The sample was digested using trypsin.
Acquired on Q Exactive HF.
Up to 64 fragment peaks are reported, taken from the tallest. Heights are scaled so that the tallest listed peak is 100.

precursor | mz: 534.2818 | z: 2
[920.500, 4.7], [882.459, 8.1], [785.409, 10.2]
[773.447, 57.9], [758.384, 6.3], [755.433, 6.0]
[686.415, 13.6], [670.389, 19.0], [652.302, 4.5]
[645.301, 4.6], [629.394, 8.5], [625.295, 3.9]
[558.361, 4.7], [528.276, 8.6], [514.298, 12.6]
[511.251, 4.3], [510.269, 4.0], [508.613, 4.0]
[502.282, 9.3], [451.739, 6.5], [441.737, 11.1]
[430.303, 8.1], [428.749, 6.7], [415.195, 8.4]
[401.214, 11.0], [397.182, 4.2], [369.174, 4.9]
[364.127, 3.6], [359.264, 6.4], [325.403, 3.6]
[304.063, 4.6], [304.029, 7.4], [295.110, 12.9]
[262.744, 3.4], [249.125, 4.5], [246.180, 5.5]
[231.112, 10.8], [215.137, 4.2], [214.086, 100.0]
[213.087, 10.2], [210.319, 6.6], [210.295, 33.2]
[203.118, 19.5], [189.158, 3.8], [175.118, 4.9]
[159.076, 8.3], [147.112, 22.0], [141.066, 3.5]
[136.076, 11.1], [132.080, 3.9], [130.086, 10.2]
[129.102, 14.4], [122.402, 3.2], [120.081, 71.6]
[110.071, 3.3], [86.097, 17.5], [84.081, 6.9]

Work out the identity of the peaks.
imm F 120.081
y8 773.447
y1 147.112
imm L/I 86.097
y1-H2O 129.102
y7 686.415
b2 295.110
b2-CH4SO 231.112
y1-NH3 130.086
p-CH4SO++ 502.282
y6 629.394
y4 430.303
imm K-NH3 84.081
y9-H2O++ 451.739
y3 359.264
b8-CH4SO 758.384
y8-H2O 755.433
y2 246.180
y5 558.361
b7-CH4SO 645.301
b3-H2O 364.127

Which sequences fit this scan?
FM[+15.9949]SGAQALVK
Est. probability: 99%
Likely interfering peptide: GEPDGVLPER, 2+, precursor 534.77. Ions: y1 175.118, y3 401.214, y4 514.298, y6 670.389, y7 785.409